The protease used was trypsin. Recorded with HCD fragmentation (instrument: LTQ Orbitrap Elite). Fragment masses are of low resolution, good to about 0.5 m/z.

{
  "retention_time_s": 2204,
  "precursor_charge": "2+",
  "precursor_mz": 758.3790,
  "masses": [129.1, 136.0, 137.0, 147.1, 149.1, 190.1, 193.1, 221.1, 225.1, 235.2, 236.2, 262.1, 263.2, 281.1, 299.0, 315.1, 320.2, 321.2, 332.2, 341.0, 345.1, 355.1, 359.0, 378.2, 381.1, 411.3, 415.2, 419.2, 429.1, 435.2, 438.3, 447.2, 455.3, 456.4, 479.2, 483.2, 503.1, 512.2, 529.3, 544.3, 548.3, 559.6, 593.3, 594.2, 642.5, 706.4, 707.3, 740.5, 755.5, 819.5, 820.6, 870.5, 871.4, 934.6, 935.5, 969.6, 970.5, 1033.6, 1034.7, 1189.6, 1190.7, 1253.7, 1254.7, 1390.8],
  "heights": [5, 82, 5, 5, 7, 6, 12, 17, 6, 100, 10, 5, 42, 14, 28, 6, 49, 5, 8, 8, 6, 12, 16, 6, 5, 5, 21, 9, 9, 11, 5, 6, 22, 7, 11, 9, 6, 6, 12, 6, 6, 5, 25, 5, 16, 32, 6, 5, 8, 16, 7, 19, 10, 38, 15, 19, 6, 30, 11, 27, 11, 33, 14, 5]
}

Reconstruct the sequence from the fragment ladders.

A precursor at m/z 758.3790 with charge 2+ means a neutral mass of 1514.743 Da.

y ladder, read from the C-terminal end, beginning with water plus a proton (19.018):
y1 147.1: +128.1 = K/Q
y3 332.2: +185.1 = a gap consistent with A + N, or G + K/Q
y4 479.2: +147.0 = maybe F, or M(+15.99)
y5 593.3: +114.1 = N
y6 706.4: +113.1 = L/I
y7 819.5: +113.1 = L/I
y8 934.6: +115.1 = D
y9 1033.6: +99.0 = V
y11 1253.7: +220.1 = a gap consistent with G + Y
Step from the final y ion to the whole peptide (MH+): 262.1 = a gap consistent with D + F, or D + M(+15.99), or M + M, or V + Y

b series read N-terminus first; origin at a proton (1.007):
b2 263.2: +262.2 = a gap consistent with D + F, or D + M(+15.99), or M + M, or V + Y
b3 320.2: +57.0 = G
b4 483.2: +163.0 = Y

Combined: [262.2 Da]GYVDLLN[147.0 Da][185.1 Da](K/Q). These steps give only the mass of each gap. Each L may be isoleucine.

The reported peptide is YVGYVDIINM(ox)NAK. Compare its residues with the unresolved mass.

262.2 = YV (calculated 262.132)
147.0 = M(ox) (calculated 147.035)
185.1 = NA (calculated 185.080)
Peptide mass: 1514.744 Da (calculated).

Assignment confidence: near certain, 99%
Peak assignments: 129.1 -> y1-H2O, 147.1 -> y1, 235.2 -> a2, 263.2 -> b2, 320.2 -> b3, 332.2 -> y3, 455.3 -> a4, 479.2 -> y4, 483.2 -> b4, 593.3 -> y5, 594.2 -> y5 iso1, 706.4 -> y6, 707.3 -> y6 iso1, 819.5 -> y7, 820.6 -> y7 iso1, 934.6 -> y8, 935.5 -> y8 iso1, 1033.6 -> y9, 1034.7 -> y9 iso1, 1253.7 -> y11, 1254.7 -> y11 iso1